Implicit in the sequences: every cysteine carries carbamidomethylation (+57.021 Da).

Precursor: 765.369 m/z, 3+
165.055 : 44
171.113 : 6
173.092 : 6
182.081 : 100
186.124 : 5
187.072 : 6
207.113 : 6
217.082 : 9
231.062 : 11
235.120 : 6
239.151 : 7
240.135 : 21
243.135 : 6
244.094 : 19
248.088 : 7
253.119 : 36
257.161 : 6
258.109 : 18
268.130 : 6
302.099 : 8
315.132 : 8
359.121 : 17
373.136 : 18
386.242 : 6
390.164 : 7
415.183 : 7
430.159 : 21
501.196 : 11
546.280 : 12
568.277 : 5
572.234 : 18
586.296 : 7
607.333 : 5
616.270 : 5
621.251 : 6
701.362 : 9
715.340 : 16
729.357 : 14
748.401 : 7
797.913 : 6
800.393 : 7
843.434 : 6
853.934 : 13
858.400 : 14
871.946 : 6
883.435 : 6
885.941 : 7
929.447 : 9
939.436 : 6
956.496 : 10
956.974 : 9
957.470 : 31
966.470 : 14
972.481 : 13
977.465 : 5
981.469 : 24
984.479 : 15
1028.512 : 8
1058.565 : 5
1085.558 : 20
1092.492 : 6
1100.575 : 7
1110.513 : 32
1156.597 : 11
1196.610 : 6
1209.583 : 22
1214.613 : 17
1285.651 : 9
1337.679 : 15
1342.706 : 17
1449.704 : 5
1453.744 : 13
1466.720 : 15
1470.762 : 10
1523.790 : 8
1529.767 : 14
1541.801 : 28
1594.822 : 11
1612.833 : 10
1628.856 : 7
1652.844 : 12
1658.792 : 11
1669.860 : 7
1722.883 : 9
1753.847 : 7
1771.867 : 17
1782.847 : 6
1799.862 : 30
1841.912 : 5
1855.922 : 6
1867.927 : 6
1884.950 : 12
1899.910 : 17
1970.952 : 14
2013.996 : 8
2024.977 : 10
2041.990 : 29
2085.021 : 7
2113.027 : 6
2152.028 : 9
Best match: AADDQAQKEKVESRNELEAY (prob. 99%)
Modified residues: none
Molecular formula: C95H152N28O38
Bond coverage: 15 of 19
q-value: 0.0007
From protein: Endoplasmic reticulum chaperone BiP homolog (hsp-4, P20163)
Protein positions: 551-570
Species: Caenorhabditis elegans
Residues whose order the peaks leave open: S13-E16
Labelled peaks:
- y1, 182.08
- y2, 253.12
- b3, 258.11
- ADD internal, 302.10
- DQA internal, 315.13
- DDQ internal, 359.12
- b4, 373.14
- KEK internal, 386.24
- ADDQ internal, 430.16
- b5, 501.20
- b6, 572.23
- y13²⁺, 797.91
- b17²⁺, 956.97
- y8, 981.47
- y9-H2O, 1092.49
- y9, 1110.51
- y10, 1209.58
- y11, 1337.68
- y12-NH3, 1449.70
- y12, 1466.72
- y13, 1594.82
- y14, 1722.88
- a16, 1771.87
- b16-NH3, 1782.85
- b16, 1799.86
- a18, 2014.00
- b18-NH3, 2024.98
- b18, 2041.99
- a19, 2085.02
- b19, 2113.03
- y18, 2152.03

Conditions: Sampled organism(s): Caenorhabditis elegans. Enzymatic digestion was performed using chymotrypsin.